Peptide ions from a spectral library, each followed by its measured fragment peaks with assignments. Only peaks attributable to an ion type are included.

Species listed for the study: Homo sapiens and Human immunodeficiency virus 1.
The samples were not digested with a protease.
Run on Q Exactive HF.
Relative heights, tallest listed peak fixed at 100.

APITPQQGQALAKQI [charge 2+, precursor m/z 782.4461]
141.10 18 a2
169.10 33 b2
183.15 10 internal-PI-CO
197.13 4 internal-IT-H2O
200.14 11 internal-AK
211.14 7 internal-PI
215.14 5 internal-IT
226.12 6 internal-PQ
242.15 22 y2-H2O
243.13 16 y2-NH3
260.16 15 y2
264.17 11 b3-H2O
282.18 16 b3
294.18 5 internal-PIT-H2O
312.19 13 internal-PIT
354.18 6 internal-PQQ
355.23 9 a4
365.22 16 b4-H2O
383.23 37 b4
388.26 17 y3
459.29 14 y4
539.26 4 internal-PQQGQ
572.38 4 y5
610.29 4 internal-PQQGQA
643.41 5 y6
736.40 4 b7
828.49 7 y8
921.48 4 b9
956.55 4 y9
992.51 14 b10
1105.60 13 b11
1159.62 3 b12-NH3
1164.64 12 y11-NH3
1176.64 18 b12
1181.66 100 y11
1265.69 4 y12-NH3
1282.71 34 y12
1304.73 7 b13
1395.79 7 y13
1414.78 7 b14-H2O
1432.79 10 b14
1492.85 5 y14
1563.88 43 precursor
Estimated probability: 99%

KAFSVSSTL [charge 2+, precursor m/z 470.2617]
72.08 44 immonium V
74.06 50 immonium T
84.08 39 immonium K-NH3
86.10 100 immonium L/I
120.08 19 immonium F
132.10 48 y1
161.09 3 internal-ST-CO
171.08 3 internal-ST-H2O
183.11 2 b2-NH3
187.11 2 internal-SV
189.09 6 internal-ST
200.14 4 b2
215.14 18 y2-H2O
233.15 30 y2
302.17 2 y3-H2O
329.20 2 b3-H2O
347.21 5 b3
416.23 5 b4-H2O
434.24 7 b4
505.31 3 a5
515.30 7 b5-H2O
533.31 18 b5
602.33 6 b6-H2O
620.34 13 b6
689.36 9 b7-H2O
707.37 5 b7
790.41 8 b8-H2O
808.42 4 b8
Estimated probability: 99%

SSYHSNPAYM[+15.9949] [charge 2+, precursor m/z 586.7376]
102.05 3 y1-CH4SO
110.07 19 immonium H
136.08 33 immonium Y
141.10 3 internal-PA-CO
166.05 100 y1
169.10 5 internal-PA
265.12 14 y2-CH4SO
329.12 62 y2
400.15 2 y3
413.68 2 b8-H2O(2+)
447.20 2 a4
475.19 7 b4
497.21 9 y4
562.22 6 b5
648.27 2 a6
658.26 9 b6-H2O
676.27 15 b6
773.32 9 b7
816.36 10 a8
826.35 4 b8-H2O
827.33 2 b8-NH3
844.36 23 b8
979.42 3 a9
1007.42 5 b9
Estimated probability: 99%